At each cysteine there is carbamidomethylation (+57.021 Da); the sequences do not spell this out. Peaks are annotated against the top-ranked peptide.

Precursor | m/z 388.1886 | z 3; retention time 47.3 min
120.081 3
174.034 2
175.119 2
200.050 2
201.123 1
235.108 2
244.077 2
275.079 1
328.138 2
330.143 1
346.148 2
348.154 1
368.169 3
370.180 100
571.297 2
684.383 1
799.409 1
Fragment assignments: 120.081 F immonium, 175.119 y1, 571.297 y5, 684.383 y6, 799.409 y7
First choice: TDFDLSTHAR
P(correct): 90%
Modified residues: none
Formula: C49H75N15O18
Calculated mass: 1161.5415 Da
Explained intensity: 7%
Backbone bonds with an ion: 4 of 9
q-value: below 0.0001
Taxon: Mycobacterium tuberculosis
Precursor neutral mass: 1161.544 Da
Residues the ladder does not order: T1-F3, S6-A9

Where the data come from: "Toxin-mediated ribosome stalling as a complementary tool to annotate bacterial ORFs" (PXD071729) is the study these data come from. Source organism: Mycobacterium tuberculosis H37Rv. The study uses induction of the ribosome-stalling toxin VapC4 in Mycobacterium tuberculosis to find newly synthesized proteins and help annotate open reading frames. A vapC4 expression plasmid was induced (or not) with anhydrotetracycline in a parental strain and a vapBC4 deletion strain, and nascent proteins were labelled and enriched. Digestion: trypsin. Spectra were acquired on Orbitrap Eclipse.